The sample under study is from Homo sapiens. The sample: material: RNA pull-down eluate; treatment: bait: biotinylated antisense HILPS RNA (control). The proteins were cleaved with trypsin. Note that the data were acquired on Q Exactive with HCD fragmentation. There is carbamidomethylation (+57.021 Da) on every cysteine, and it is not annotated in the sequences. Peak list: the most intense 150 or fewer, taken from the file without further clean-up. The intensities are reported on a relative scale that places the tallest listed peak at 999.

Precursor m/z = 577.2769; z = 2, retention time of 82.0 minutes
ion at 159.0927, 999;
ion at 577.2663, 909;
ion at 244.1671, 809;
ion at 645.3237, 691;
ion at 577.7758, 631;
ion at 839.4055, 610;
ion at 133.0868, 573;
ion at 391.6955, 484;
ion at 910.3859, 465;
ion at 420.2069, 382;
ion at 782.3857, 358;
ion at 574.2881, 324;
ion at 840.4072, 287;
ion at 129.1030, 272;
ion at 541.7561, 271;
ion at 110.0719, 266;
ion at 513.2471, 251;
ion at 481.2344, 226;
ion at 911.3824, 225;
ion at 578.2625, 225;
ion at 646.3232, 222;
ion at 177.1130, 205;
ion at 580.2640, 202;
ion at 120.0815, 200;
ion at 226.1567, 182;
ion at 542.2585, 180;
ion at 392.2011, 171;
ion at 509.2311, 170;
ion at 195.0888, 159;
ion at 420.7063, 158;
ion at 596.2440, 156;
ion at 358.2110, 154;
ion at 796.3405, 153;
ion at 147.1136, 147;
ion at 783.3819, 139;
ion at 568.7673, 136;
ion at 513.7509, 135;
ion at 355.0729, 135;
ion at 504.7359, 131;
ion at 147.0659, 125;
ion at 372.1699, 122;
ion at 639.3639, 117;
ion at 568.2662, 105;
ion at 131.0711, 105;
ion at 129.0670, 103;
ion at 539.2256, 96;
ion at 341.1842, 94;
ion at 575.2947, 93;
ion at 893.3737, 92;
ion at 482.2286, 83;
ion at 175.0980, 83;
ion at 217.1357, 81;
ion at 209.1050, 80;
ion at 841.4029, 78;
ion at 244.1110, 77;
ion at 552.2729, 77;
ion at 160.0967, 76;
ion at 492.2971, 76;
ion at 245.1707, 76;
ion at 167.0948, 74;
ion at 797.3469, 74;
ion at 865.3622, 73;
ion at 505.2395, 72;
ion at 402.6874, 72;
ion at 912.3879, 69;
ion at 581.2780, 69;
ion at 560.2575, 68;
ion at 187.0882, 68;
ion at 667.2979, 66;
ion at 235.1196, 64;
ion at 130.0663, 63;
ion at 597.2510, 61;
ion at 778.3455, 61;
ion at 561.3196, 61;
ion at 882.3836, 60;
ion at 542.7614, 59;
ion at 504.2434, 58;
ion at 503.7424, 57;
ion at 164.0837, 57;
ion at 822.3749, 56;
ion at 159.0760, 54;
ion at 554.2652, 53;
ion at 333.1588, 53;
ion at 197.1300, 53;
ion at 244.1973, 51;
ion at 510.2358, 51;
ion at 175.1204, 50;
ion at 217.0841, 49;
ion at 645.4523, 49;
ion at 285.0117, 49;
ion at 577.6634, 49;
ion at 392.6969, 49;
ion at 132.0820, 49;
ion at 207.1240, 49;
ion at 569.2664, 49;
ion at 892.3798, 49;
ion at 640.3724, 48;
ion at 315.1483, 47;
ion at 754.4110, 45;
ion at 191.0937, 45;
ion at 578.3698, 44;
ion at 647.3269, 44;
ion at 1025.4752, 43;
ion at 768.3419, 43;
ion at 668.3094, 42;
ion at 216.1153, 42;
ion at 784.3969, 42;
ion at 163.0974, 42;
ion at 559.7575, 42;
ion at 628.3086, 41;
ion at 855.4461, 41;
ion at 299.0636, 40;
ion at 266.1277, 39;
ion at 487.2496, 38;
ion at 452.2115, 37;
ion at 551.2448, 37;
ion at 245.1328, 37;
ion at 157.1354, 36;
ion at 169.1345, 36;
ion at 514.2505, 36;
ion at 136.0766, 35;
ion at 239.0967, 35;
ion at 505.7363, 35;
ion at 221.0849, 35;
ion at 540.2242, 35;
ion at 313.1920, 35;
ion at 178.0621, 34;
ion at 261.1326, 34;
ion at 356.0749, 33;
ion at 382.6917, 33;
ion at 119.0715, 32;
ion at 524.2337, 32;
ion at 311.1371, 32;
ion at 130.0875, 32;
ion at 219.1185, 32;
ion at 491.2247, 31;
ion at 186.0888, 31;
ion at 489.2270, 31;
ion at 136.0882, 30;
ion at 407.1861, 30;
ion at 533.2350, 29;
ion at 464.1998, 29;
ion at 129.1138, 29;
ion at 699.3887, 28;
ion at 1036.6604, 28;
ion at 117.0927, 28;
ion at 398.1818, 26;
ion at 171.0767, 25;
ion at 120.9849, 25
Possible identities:
- AGWGHASENPK [near certain]
Molecular formula: C50H72N16O16
Calculated monoisotopic mass: 1152.5312 Da
Error: +7.0 ppm
Bond coverage: 10 of 10
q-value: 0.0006
Neutral mass: 1152.539 Da
Peptide ends: one end was not made by the enzyme
Fragment ions:
- y1, 147.1136
- y2, 244.1671
- y3, 358.2110
- y4, 487.2496
- y5, 574.2881
- y6, 645.3237
- y7, 782.3857
- y7^2+, 391.6955
- y8, 839.4055
- y8^2+, 420.2069
- y9, 1025.4752
- y9^2+, 513.2471
- y10^2+, 541.7561
- b2, 129.0670
- b3, 315.1483
- b4, 372.1699
- b5, 509.2311
- b6, 580.2640
- b7, 667.2979
- b8, 796.3405
- b9, 910.3859
- y1-18, 129.1030
- y1-17, 130.0875
- y2-18, 226.1567
- y3-17, 341.1842
- y7-18^2+, 382.6917
- y8-17, 822.3749
- y9-18^2+, 504.2434
- y9-17^2+, 504.7359
- b5-18, 491.2247
- b9-18, 892.3798
- a5, 481.2344
- a6, 552.2729
- a8, 768.3419
- prec-18^2+, 568.2662
- prec-17^2+, 568.7673
- AS internal, 159.0760
- GH-28 internal, 167.0948
- GH internal, 195.0888
- HA internal, 209.1050
- GW-28 internal, 216.1153
- SE internal, 217.0841
- GW internal, 244.1110
- GHA internal, 266.1277
- Imm-H, 110.0719
- Imm-W, 159.0927
- Imm-W iso1, 160.0967
- y2 iso1, 245.1707
- y7^2+ iso1, 392.2011
- y8^2+ iso1, 420.7063
- y9-17^2+ iso1, 505.2395
- y9-17^2+ iso2, 505.7363
- b5 iso1, 510.2358
- y9^2+ iso1, 513.7509
- y9^2+ iso2, 514.2505
- y10^2+ iso1, 542.2585
- y10^2+ iso2, 542.7614
- prec-17^2+ iso1, 569.2664
- y5 iso1, 575.2947
- y6 iso1, 646.3232
- y6 iso2, 647.3269
- y7 iso1, 783.3819
- b8 iso1, 797.3469
- y8 iso1, 840.4072
- y8 iso2, 841.4029
- b9 iso1, 911.3824
- b9 iso2, 912.3879